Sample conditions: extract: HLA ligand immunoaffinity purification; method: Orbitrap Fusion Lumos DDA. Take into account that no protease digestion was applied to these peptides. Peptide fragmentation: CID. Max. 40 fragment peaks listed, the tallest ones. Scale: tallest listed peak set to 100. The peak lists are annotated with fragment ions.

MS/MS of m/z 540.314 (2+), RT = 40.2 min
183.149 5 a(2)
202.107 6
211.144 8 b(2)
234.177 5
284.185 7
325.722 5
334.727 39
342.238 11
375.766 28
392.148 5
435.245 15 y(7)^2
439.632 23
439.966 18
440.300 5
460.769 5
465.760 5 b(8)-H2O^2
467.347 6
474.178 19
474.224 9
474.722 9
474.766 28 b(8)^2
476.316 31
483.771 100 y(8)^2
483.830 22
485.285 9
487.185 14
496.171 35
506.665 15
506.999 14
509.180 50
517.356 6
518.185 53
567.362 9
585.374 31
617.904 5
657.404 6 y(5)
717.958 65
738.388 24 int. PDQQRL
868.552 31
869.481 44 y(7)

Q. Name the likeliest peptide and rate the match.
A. IPPDQQRLI (99%)

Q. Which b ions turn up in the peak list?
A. b2 and b8.